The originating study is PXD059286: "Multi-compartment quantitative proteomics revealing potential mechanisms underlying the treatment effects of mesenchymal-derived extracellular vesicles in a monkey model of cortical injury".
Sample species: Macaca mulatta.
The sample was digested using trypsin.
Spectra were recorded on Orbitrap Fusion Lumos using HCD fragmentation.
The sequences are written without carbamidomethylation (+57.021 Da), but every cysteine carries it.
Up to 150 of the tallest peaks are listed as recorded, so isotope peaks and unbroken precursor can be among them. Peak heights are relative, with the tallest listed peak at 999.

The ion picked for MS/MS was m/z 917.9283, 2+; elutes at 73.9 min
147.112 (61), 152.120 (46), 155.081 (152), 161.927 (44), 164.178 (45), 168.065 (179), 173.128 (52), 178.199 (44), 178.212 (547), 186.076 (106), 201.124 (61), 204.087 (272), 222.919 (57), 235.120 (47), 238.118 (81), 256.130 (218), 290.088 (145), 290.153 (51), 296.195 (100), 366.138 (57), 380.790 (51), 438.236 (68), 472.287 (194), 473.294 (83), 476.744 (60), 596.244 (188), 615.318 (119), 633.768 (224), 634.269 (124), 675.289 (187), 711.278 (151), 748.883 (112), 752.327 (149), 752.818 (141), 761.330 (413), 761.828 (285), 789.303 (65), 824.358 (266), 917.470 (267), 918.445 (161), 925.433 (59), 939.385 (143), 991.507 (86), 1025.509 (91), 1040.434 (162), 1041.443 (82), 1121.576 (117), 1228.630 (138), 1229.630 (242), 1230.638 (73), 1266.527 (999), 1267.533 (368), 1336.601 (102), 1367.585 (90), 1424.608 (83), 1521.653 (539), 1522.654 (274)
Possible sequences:
  ISIPGTPETDIDSSCSR - 99%
Mods: only the fixed ones | Monoisotopic mass: 1833.8415 Da | Error: +0.3 ppm | Bonds covered: 10 of 16 | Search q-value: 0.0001 | Measured neutral mass: 1833.842 Da | Residues whose order the peaks leave open: I1-S2, P7-E8, S13-R17
Fragment annotation:
| m/z | ion |
|---|---|
| 155.081 | int. PG |
| 173.128 | a2 |
| 201.124 | b2 |
| 238.118 | int. PGT-H2O |
| 256.130 | int. PGT |
| 296.195 | b3-H2O |
| 596.244 | y5 |
| 633.768 | y11²⁺ |
| 634.269 | y11²⁺ isotope |
| 675.289 | y12-H2O²⁺ |
| 711.278 | y6 |
| 752.327 | y14-H2O²⁺ |
| 752.818 | y14-NH3²⁺ |
| 761.330 | y14²⁺ |
| 761.828 | y14²⁺ isotope |
| 824.358 | y7 |
| 939.385 | y8 |
| 1040.434 | y9 |
| 1041.443 | y9 isotope |
| 1266.527 | y11 |
| 1267.533 | y11 isotope |
| 1367.585 | y12 |
| 1424.608 | y13 |
| 1521.653 | y14 |
| 1522.654 | y14 isotope |